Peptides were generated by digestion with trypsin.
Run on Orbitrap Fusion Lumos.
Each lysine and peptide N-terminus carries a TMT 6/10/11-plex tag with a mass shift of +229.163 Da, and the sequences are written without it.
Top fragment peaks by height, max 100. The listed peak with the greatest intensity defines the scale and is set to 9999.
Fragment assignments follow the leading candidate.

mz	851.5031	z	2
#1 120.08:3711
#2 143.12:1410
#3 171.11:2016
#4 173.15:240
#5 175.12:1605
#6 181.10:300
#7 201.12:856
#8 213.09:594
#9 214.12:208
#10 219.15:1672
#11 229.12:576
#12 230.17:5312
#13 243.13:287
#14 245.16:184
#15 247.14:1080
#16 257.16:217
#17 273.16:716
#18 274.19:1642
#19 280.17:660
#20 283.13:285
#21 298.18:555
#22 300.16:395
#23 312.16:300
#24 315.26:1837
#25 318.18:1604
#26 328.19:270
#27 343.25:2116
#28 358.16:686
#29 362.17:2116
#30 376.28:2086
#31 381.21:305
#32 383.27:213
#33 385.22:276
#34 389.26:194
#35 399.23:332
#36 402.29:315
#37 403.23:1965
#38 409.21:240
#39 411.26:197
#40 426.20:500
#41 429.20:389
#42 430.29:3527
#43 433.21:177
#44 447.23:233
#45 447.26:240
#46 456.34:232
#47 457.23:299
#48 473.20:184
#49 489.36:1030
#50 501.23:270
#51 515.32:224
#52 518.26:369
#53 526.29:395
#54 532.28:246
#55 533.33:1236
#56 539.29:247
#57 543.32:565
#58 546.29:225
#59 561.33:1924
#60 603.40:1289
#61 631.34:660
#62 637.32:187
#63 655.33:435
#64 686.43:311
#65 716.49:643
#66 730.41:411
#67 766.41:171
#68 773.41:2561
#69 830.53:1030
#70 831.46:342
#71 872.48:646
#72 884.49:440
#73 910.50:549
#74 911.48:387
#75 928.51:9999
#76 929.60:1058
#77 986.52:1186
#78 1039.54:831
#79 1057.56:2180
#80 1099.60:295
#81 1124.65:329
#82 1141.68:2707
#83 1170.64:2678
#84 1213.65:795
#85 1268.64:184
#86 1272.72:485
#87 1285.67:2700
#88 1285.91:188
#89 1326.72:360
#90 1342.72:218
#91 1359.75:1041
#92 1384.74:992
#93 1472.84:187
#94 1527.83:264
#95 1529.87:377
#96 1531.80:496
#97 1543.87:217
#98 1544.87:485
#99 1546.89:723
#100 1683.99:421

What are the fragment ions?
376.28 [y1], 489.36 [y2], 603.40 [y3], 716.49 [y4], 830.53 [y5], 929.60 [y6], 1141.68 [y8], 1272.72 [y9], 1359.75 [y10], 343.25 [b1], 430.29 [b2], 561.33 [b3], 773.41 [b5], 872.48 [b6], 986.52 [b7], 1099.60 [b8], 1213.65 [b9], 1326.72 [b10], 1124.65 [y8-17], 1342.72 [y10-17], 543.32 [b3-18], 315.26 [a1], 402.29 [a2], 533.33 [a3], 312.16 [PDV internal], 426.20 [PDVN internal], 539.29 [PDVNL internal], 230.17 [tag ion]

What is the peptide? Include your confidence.
ISMPDVNLNLK [very strong]

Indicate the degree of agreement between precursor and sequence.
The error is +0.9 ppm relative to the theoretical m/z of 851.5023.